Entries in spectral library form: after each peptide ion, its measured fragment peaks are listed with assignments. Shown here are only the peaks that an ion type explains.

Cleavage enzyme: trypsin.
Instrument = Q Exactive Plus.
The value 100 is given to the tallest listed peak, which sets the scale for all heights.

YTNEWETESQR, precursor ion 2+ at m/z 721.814
136.076  71.5 immonium Y
175.120  10.6 y1
237.124  38.4 a2
390.208  19.8 y3
620.299  58.9 y5
749.341  44.4 y6
935.419  100.0 y7
1064.462  38.2 y8
1178.501  20.3 y9
Posterior probability: 99%

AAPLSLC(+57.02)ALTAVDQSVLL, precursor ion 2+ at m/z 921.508
240.133  32.3 b3
245.186  67.3 y2
280.165  22.6 internal PLS-H2O
298.176  32.8 internal PLS
313.113  100.0 internal DQS-H2O
325.223  13.9 a4
331.124  14.9 internal DQS
345.158  8.2 internal LC(+57.02)A
353.217  23.9 b4
387.185  15.2 internal TAVD
411.260  8.4 internal PLSL
422.239  16.4 b5-H2O
430.192  14.9 internal VDQS
440.248  16.0 b5
535.322  25.3 b6-H2O
553.332  24.8 b6
571.291  18.9 internal PLSLC(+57.02)
642.328  37.5 internal PLSLC(+57.02)A
713.359  31.6 b7
766.390  8.0 b8-H2O
784.404  30.7 b8
826.453  17.6 y8-H2O
897.480  46.4 b9
980.517  28.4 b10-H2O
998.528  30.2 b10
1051.558  45.4 b11-H2O
1069.562  28.0 b11
1150.612  14.9 b12-H2O
1168.636  37.5 b12
1480.745  16.4 b15-H2O
Posterior probability: 99%

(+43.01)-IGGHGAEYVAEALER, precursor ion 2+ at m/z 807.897
129.102  4.6 a1
136.076  1.6 immonium Y
167.093  7.6 internal GH-CO
175.118  22.1 y1
195.087  14.1 internal GH
214.118  2.4 b2
252.108  12.9 internal GGH
287.134  1.7 y2-NH3
304.161  1.8 y2
309.129  7.2 internal GGHG
380.204  8.2 a4
394.219  2.3 y7++
395.165  2.5 internal HGAE
408.198  14.2 b4
417.245  4.7 y3
465.218  7.9 b5
488.281  19.6 y4
536.256  6.0 b6
617.324  9.1 y5
663.823  1.7 y12-H2O++
665.300  2.8 b7
672.827  20.3 y12++
688.361  26.0 y6
701.341  2.6 y13++
721.339  1.6 y14-NH3++
729.852  12.8 y14++
787.428  21.7 y7
799.386  4.8 parent-NH3++
828.358  2.6 b8
950.494  34.5 y8
1079.537  37.8 y9
1150.569  35.0 y10
1207.591  100.0 y11
1344.648  1.9 y12
1458.693  1.9 y14
Posterior probability: 90%

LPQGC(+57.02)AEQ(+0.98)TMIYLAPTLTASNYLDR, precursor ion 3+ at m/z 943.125
199.107  5.2 internal PT
226.119  1.1 internal PQ
249.158  5.6 internal IY-CO
277.153  6.7 internal IY
290.145  1.6 y2
348.189  1.3 internal YLA
413.237  1.3 internal PTLT
443.171  1.2 internal PQGC(+57.02)
566.288  1.3 y4
616.809  1.1 y11-H2O++
625.815  3.7 y11++
627.288  1.4 b6
643.247  3.6 internal PQGC(+57.02)AE
680.329  4.2 y5
756.328  2.7 b7
767.368  11.6 y6
838.405  15.1 y7
885.375  4.9 b8
939.452  28.7 y8
968.412  11.0 b9-H2O
986.419  15.1 b9
1052.532  10.7 y9
1099.453  8.0 b10-H2O
1100.441  1.6 b10-NH3
1117.463  43.1 b10
1153.589  8.4 y10
1212.534  3.8 b11-H2O
1230.546  37.9 b11
1232.628  7.6 y11-H2O
1233.605  4.3 y11-NH3
1250.636  100.0 y11
1303.673  2.7 y12-H2O
1321.676  18.5 y12
1375.592  1.2 b12-H2O
1393.611  13.8 b12
1434.746  5.1 y13
1506.706  2.7 b13
1577.712  1.4 b14
1597.802  3.0 y14
Posterior probability: 85%
Other possibilities: PLQGC(+57.02)AEQ(+0.98)TMIYLAPTLTASNYLDR [10%]